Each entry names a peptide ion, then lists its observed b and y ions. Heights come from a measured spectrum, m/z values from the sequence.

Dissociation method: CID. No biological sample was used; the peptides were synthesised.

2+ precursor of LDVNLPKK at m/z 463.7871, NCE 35
BEGIN PEAKS
147.113	90 [y1]
229.118	420 [b2]
243.176	90 [y4²⁺]
275.208	40 [y2]
300.197	40 [y5²⁺]
328.187	90 [b3]
349.732	959 [y6²⁺]
372.261	579 [y3]
390.734	20 [b7²⁺]
407.245	310 [y7²⁺]
442.230	999 [b4]
485.345	240 [y4]
555.314	220 [b5]
599.388	669 [y5]
652.366	30 [b6]
698.456	969 [y6]
780.461	60 [b7]
813.483	340 [y7]
END PEAKS

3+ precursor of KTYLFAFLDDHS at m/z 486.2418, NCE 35
BEGIN PEAKS
237.085	10 [y4²⁺]
243.109	20 [y2]
293.627	340 [y5²⁺]
327.186	80 [b5²⁺]
358.136	120 [y3]
362.705	320 [b6²⁺]
367.161	719 [y6²⁺]
393.213	30 [b3]
402.680	310 [y7²⁺]
436.239	669 [b7²⁺]
473.163	839 [y4]
476.214	40 [y8²⁺]
492.781	170 [b8²⁺]
506.297	200 [b4]
550.295	130 [b9²⁺]
586.247	999 [y5]
607.808	20 [b10²⁺]
653.366	410 [b5]
664.812	20 [y11²⁺]
676.338	110 [b11²⁺]
724.403	799 [b6]
733.315	400 [y6]
804.352	100 [y7]
871.471	420 [b7]
END PEAKS

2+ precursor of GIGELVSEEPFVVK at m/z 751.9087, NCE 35
BEGIN PEAKS
246.181	50 [y2]
345.250	20 [y3]
357.177	50 [b4]
424.232	20 [y7²⁺]
467.748	30 [y8²⁺]
470.261	100 [b5]
492.318	10 [y4]
569.329	280 [b6]
573.824	10 [y10²⁺]
589.371	280 [y5]
638.345	60 [y11²⁺]
656.361	70 [b7]
666.856	30 [y12²⁺]
718.413	230 [y6]
785.404	80 [b8]
847.456	200 [y7]
914.447	120 [b9]
934.488	999 [y8]
1033.556	410 [y9]
1146.641	160 [y10]
1158.568	30 [b11]
1257.636	140 [b12]
1332.705	30 [y12]
1356.705	90 [b13]
END PEAKS

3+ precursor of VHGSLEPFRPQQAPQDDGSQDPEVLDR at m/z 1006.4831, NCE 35
BEGIN PEAKS
403.230	19 [y3]
494.272	58 [b5]
502.298	58 [y4]
623.315	211 [b6]
624.828	19 [b11²⁺]
688.857	19 [b12²⁺]
724.376	192 [b13²⁺]
728.394	999 [y6]
785.853	230 [y14²⁺]
821.371	58 [y15²⁺]
836.931	58 [b15²⁺]
843.421	115 [y7]
867.436	38 [b8]
894.445	230 [b16²⁺]
951.958	346 [b17²⁺]
971.479	58 [y8]
980.469	38 [b18²⁺]
997.956	19 [y18²⁺]
1023.537	96 [b9]
1023.985	96 [b19²⁺]
1058.511	38 [y9]
1076.007	77 [y19²⁺]
1088.014	58 [b20²⁺]
1115.533	307 [y10]
1145.528	941 [b21²⁺]
1149.541	38 [y20²⁺]
1198.067	922 [y21²⁺]
1230.560	211 [y11]
1248.648	38 [b11]
1258.575	58 [b23²⁺]
1262.589	230 [y22²⁺]
1308.110	58 [b24²⁺]
1319.131	135 [y23²⁺]
1345.587	58 [y12]
1362.647	135 [y24²⁺]
1364.652	58 [b25²⁺]
1376.707	38 [b12]
1422.165	135 [b26²⁺]
1447.744	135 [b13]
1570.698	115 [y14]
1641.735	19 [y15]
END PEAKS

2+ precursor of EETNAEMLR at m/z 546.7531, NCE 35
BEGIN PEAKS
175.119	319 [y1]
259.092	74 [b2]
274.647	11 [y4²⁺]
288.203	595 [y2]
310.165	11 [y5²⁺]
360.140	42 [b3]
367.187	32 [y6²⁺]
417.711	351 [y7²⁺]
419.243	999 [y3]
474.183	85 [b4]
482.232	308 [y8²⁺]
619.323	361 [y5]
674.263	85 [b6]
733.366	213 [y6]
805.303	64 [b7]
834.414	287 [y7]
918.387	74 [b8]
963.456	64 [y8]
END PEAKS

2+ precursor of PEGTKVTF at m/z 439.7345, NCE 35
BEGIN PEAKS
166.086	140 [y1]
227.103	400 [b2]
267.134	300 [y2]
284.124	20 [b3]
298.176	80 [y5²⁺]
306.671	20 [b6²⁺]
357.195	300 [b7²⁺]
366.202	140 [y3]
385.172	40 [b4]
494.297	40 [y4]
513.267	100 [b5]
595.345	140 [y5]
612.335	180 [b6]
652.366	999 [y6]
713.383	140 [b7]
781.409	220 [y7]
END PEAKS

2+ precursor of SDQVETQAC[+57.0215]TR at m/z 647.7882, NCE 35
BEGIN PEAKS
203.066	20 [b2]
276.167	100 [y2]
331.125	210 [b3]
430.193	320 [b4]
433.195	10 [y7²⁺]
436.197	390 [y3]
482.729	20 [y8²⁺]
507.234	649 [y4]
546.759	330 [y9²⁺]
559.236	340 [b5]
604.272	100 [y10²⁺]
635.293	280 [y5]
660.284	80 [b6]
736.341	779 [y6]
788.342	250 [b7]
859.379	240 [b8]
865.383	999 [y7]
964.452	360 [y8]
1019.410	140 [b9]
1092.510	20 [y9]
1120.458	70 [b10]
END PEAKS

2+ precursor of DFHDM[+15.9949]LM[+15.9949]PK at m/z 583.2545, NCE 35
BEGIN PEAKS
244.166	170 [y2]
252.646	20 [y4²⁺]
263.103	10 [b2]
388.158	20 [b6²⁺]
391.201	70 [y3]
400.162	160 [b3]
452.207	999 [y7²⁺]
504.285	50 [y4]
510.202	20 [b8²⁺]
515.188	100 [b4]
525.741	649 [y8²⁺]
651.320	100 [y5]
662.224	60 [b5]
766.347	290 [y6]
775.308	70 [b6]
903.406	60 [y7]
922.343	240 [b7]
1019.396	10 [b8]
END PEAKS

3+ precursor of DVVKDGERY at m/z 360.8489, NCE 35
BEGIN PEAKS
169.595	40 [y2²⁺]
215.103	430 [b2]
307.661	20 [b6²⁺]
314.171	10 [b3]
338.182	30 [y2]
384.188	200 [y6²⁺]
433.722	999 [y7²⁺]
450.233	20 [b8²⁺]
467.225	10 [y3]
483.256	20 [y8²⁺]
524.246	10 [y4]
639.273	40 [y5]
END PEAKS

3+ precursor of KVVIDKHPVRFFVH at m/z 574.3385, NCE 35
BEGIN PEAKS
228.171	30 [b2]
255.145	20 [y2]
327.239	30 [b3]
402.214	80 [y3]
402.729	20 [y6²⁺]
410.756	30 [b7²⁺]
440.323	40 [b4]
451.256	280 [y7²⁺]
459.282	40 [b8²⁺]
508.816	110 [b9²⁺]
519.785	250 [y8²⁺]
549.282	50 [y4]
555.350	350 [b5]
583.833	420 [y9²⁺]
586.867	20 [b10²⁺]
641.346	120 [y10²⁺]
660.401	20 [b11²⁺]
683.445	130 [b6]
697.888	260 [y11²⁺]
705.383	40 [y5]
733.935	90 [b12²⁺]
747.422	999 [y12²⁺]
783.469	659 [b13²⁺]
796.957	789 [y13²⁺]
804.452	30 [y6]
820.504	30 [b7]
901.504	310 [y7]
917.557	10 [b8]
1016.625	10 [b9]
1038.563	50 [y8]
END PEAKS

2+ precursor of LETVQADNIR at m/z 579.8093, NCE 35
BEGIN PEAKS
175.119	20 [y1]
243.134	190 [b2]
288.203	60 [y2]
344.182	120 [b3]
358.688	50 [y6²⁺]
402.246	80 [y3]
408.222	30 [y7²⁺]
443.250	100 [b4]
458.746	170 [y8²⁺]
517.273	200 [y4]
523.267	30 [y9²⁺]
571.309	999 [b5]
588.310	390 [y5]
642.346	60 [b6]
716.369	719 [y6]
757.373	40 [b7]
815.437	260 [y7]
871.416	20 [b8]
916.485	529 [y8]
984.500	40 [b9]
1045.527	10 [y9]
END PEAKS

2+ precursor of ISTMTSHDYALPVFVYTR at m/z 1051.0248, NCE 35
BEGIN PEAKS
439.230	70 [y3]
534.259	10 [b5]
538.298	50 [y4]
610.784	20 [b11²⁺]
621.291	20 [b6]
659.311	20 [b12²⁺]
672.353	10 [y11²⁺]
685.367	130 [y5]
740.883	80 [y12²⁺]
758.350	80 [b7]
782.379	20 [b14²⁺]
784.435	80 [y6]
831.913	30 [b15²⁺]
834.923	60 [y14²⁺]
873.377	180 [b8]
881.488	999 [y7]
900.443	130 [y15²⁺]
913.445	10 [b16²⁺]
950.967	120 [y16²⁺]
963.969	30 [b17²⁺]
994.572	470 [y8]
1036.440	150 [b9]
1065.609	290 [y9]
1107.478	260 [b10]
1220.562	539 [b11]
1228.672	360 [y10]
1317.614	30 [b12]
1343.699	390 [y11]
1416.683	90 [b13]
1480.758	240 [y12]
1563.751	40 [b14]
1567.790	180 [y13]
1662.820	90 [b15]
1668.838	70 [y14]
1799.879	10 [y15]
1825.883	20 [b16]
1926.931	30 [b17]
END PEAKS